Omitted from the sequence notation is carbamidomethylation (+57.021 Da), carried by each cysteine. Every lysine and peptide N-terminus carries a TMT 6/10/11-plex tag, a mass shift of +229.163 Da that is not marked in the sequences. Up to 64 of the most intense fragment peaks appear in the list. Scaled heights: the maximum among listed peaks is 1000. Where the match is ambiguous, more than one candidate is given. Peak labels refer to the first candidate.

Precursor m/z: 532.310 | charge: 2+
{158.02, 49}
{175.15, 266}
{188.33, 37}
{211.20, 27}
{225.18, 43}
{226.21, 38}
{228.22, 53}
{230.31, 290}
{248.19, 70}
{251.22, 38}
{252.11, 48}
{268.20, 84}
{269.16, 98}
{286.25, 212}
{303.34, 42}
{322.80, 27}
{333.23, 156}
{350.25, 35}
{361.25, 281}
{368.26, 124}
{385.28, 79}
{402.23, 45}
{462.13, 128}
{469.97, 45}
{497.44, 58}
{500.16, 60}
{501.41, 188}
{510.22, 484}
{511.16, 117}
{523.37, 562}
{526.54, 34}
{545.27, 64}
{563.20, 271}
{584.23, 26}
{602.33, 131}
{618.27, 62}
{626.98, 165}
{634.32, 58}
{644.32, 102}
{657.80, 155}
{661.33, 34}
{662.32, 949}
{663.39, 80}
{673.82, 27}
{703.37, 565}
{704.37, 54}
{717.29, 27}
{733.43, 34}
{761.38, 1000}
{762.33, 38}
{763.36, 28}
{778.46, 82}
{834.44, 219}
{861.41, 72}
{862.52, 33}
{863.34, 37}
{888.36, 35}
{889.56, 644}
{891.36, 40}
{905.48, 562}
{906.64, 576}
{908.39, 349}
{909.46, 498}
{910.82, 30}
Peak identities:
  175.15 y1 +R
  303.34 y2 +Q
  402.23 y3 +V
  501.41 y4 +V
  251.22 y4²⁺
  602.33 y5 +T
  703.37 y6 +T
  361.25 b1 +M
  462.13 b2 +T
  563.20 b3 +T
  662.32 b4 +V
  761.38 b5 +V
  889.56 b6 +Q
  158.02 y1-NH3
  286.25 y2-NH3
  385.28 y3-NH3
  584.23 y5-H2O
  545.27 b3-H2O
  644.32 b4-H2O
  333.23 a1
  634.32 a4
  733.43 a5
  523.37 precursor-H2O²⁺
  663.39 b4 iso1
  704.37 y6 iso1
  762.33 b5 iso1
Candidate peptides:
1. MTTVVQR - 99%
Modifications: only the fixed ones
Formula: C42[13C]4H83N12[15N]O13S
Monoisotopic mass: 1062.6059 Da
Backbone bonds with an ion: 6 of 6
Organism: Paratrimastix pyriformis
Observed mass: 1062.605 Da
Order not shown by the fragments: none

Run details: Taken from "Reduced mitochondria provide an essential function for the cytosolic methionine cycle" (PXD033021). Sample organism: Paratrimastix pyriformis. Sample conditions: material: cells; tmt channels: differential centrifugation subcellular fractions (LOPIT). The protease used was trypsin. Spectra from Orbitrap Fusion, fragmentation method CID. Fragment masses are of low resolution, good to about 0.5 m/z.